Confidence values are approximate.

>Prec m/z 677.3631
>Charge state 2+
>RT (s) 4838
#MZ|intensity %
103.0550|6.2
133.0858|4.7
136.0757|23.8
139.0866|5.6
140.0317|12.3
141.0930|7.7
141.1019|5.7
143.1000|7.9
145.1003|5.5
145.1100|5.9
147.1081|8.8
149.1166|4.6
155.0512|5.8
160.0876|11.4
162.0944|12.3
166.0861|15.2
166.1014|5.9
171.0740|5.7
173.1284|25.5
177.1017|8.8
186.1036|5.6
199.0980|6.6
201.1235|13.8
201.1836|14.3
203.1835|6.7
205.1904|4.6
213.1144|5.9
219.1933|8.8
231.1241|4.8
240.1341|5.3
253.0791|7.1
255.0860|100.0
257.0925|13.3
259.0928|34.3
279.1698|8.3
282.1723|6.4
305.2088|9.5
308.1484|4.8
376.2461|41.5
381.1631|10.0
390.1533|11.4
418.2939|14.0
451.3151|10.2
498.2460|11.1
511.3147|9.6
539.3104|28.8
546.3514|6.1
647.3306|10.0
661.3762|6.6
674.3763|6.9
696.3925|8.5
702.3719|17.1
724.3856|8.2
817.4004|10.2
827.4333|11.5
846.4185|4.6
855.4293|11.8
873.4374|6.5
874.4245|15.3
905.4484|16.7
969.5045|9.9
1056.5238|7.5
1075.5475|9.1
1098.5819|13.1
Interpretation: (itraq8)-LQDEDLGFL - tentative, 60%; alternatively something else - tentative, 40%
Observed mass: 1352.712 Da
Assigned peaks: 905.4484 (b5), 418.2939 (b1), 305.2088 (cleaved tag), 1075.5475 (b7), 279.1698 (y2), 661.3762 (b3), 546.3514 (b2)

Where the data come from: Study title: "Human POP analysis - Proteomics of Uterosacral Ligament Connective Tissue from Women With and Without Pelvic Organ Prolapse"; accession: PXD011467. Sample organism: Homo sapiens. The sample: material: uterosacral ligament connective tissue. The proteins were cleaved with trypsin. Spectra from Q Exactive.